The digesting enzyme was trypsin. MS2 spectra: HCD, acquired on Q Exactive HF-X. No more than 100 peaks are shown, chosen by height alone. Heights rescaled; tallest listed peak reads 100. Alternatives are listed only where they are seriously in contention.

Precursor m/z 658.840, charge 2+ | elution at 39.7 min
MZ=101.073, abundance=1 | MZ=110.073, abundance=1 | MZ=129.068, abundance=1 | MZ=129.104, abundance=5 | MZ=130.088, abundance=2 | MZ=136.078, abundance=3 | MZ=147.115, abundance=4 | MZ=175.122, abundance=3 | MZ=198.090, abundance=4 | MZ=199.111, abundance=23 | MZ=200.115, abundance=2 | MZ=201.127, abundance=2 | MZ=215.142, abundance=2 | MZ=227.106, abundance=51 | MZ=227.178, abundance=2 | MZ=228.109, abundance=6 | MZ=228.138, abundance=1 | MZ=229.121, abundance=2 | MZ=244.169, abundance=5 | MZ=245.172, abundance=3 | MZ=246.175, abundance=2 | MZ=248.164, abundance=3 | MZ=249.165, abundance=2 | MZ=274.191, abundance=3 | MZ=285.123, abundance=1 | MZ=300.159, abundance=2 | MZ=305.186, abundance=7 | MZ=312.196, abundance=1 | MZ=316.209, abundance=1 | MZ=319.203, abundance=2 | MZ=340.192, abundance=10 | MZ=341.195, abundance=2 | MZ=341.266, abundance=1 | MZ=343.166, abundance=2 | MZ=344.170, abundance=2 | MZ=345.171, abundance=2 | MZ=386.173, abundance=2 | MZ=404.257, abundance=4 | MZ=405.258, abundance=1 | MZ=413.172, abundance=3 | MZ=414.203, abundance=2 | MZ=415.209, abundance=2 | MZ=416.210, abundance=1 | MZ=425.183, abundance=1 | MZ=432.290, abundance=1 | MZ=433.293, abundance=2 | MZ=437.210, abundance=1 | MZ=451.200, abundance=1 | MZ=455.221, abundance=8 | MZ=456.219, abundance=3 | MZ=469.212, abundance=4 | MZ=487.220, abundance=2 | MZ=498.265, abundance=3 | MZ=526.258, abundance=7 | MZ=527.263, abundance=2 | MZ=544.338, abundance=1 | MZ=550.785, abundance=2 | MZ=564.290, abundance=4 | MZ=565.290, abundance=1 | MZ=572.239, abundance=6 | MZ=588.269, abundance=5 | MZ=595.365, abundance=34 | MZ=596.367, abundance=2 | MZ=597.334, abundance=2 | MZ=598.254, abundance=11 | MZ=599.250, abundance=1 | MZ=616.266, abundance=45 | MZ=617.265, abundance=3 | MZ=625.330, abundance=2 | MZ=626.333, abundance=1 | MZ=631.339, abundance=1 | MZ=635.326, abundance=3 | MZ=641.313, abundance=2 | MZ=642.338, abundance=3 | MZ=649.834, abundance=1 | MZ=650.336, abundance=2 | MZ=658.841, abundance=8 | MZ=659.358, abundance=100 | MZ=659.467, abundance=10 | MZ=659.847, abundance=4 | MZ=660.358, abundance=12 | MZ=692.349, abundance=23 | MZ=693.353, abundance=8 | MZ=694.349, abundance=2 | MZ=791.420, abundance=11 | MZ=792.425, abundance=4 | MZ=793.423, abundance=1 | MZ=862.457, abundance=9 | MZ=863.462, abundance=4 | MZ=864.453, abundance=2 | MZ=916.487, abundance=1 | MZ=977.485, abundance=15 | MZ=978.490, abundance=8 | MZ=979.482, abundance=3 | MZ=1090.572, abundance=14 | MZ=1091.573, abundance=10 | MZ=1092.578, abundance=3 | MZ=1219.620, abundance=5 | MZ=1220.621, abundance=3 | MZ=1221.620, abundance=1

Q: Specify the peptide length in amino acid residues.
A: The peptide has 13 residues.

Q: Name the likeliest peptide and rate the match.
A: PEIDAVGAC[+57.0215]VGTK [confident, 99%]

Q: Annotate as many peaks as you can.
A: int GA-CO (101.073) | int GA (129.068) | y1-H2O (129.104) | y1-NH3 (130.088) | y1 (147.115) | a2 (199.111) | a2 isotope (200.115) | int ID-CO (201.127) | b2 (227.106) | b2 isotope (228.109) | int AVG (228.138) | int ID (229.121) | y2 (248.164) | int IDA (300.159) | y3 (305.186) | a3 (312.196) | b3 (340.192) | b3 isotope (341.195) | int DAVG (343.166) | y4 (404.257) | y4 isotope (405.258) | b4-H2O (437.210) | b4 (455.221) | a5 (498.265) | b5 (526.258) | b5 isotope (527.263) | y5 (564.290) | y5 isotope (565.290) | a6 (597.334) | b6 (625.330) | b6 isotope (626.333) | y6 (635.326) | precursor-H2O++ (649.834) | precursor++ (658.841) | y7 (692.349) | y7 isotope (693.353) | y8 (791.420) | y8 isotope (792.425) | y8 2nd isotope (793.423) | y9 (862.457) | y9 isotope (863.462) | y10 (977.485) | y10 isotope (978.490) | y11 (1090.572) | y11 isotope (1091.573) | y11 2nd isotope (1092.578) | y12 (1219.620) | y12 isotope (1220.621) | y12 2nd isotope (1221.620)

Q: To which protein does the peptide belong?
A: Transcription termination/antitermination protein NusA (nusA, A0A1D2LU93, Brochothrix thermosphacta), residues 242 to 254.

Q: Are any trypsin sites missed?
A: No.